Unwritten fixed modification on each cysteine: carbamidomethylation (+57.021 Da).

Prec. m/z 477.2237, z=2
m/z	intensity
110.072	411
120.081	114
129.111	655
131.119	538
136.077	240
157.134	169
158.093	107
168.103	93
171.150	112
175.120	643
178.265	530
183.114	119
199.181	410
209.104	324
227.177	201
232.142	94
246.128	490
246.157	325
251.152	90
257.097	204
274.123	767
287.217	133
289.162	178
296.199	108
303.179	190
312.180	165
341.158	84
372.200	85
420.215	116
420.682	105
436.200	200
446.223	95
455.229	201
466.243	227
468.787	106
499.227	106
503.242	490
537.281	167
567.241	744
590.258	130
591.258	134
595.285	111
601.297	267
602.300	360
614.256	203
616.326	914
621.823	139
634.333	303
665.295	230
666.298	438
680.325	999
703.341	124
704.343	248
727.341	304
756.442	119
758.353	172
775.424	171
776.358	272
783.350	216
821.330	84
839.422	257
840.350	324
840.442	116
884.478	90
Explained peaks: {"y1 +R": 175.120, "y2 +G": 232.142, "y3 +G": 289.162, "y4 +M[Oxidation]": 436.200, "y5 +M": 567.241, "y6 +I": 680.325, "y7 +C": 840.350, "y7²⁺": 420.682, "b2 +LC": 274.123, "y1-NH3": 158.093, "y4-CH4SO": 372.200, "y5-CH4SO": 503.242, "y6-CH4SO": 616.326, "y7-CH4SO": 776.358, "a2": 246.128}
Interpretation: LCIMM[Oxidation]GGR
Estimated confidence: 95%
Modifications: oxidation on M5 | Precursor neutral mass: 952.433 Da | Order taken from the database: none

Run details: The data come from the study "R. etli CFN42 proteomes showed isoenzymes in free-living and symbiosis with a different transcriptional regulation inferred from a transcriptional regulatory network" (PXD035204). This one is from Rhizobium etli CFN 42. The sample: strain: CFN42; material: bacteroids from root nodules; setting: symbiosis with Phaseolus vulgaris; time: 18 days post-inoculation. The sample was digested using trypsin. Acquired on LTQ with HCD.